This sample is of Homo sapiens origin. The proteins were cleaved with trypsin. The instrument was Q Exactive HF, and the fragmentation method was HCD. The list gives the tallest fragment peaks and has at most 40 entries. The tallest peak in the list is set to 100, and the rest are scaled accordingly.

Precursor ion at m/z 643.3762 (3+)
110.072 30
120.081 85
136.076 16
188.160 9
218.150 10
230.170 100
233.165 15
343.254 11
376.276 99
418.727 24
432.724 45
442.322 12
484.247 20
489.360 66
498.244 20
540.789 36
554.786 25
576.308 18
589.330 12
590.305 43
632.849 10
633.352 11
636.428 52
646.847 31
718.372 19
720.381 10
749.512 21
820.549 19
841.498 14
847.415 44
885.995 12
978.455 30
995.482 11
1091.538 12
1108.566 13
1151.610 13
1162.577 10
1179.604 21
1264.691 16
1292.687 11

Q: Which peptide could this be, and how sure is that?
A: [TMT6plex]-YGREEMLALFLK[TMT6plex]
Chance of being right: 0.99
Lower-ranked matches: none found

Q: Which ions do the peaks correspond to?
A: F immonium = 120.081; Y immonium = 136.076; tag ion = 230.170; y1 = 376.276; b5++ = 432.724; y2 = 489.360; b6++ = 498.244; b7++ = 554.786; b3-NH3 = 589.330; b8++ = 590.305; y3 = 636.428; b9++ = 646.847; b4-NH3 = 718.372; b10++ = 720.381; y4 = 749.512; y5 = 820.549; b5-NH3 = 847.415; b6-NH3 = 978.455; b6 = 995.482; b7-NH3 = 1091.538; b7 = 1108.566; a8 = 1151.610; b8-NH3 = 1162.577; b8 = 1179.604; a9 = 1264.691; b9 = 1292.687

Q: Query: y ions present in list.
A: y1, y2, y3, y4 and y5.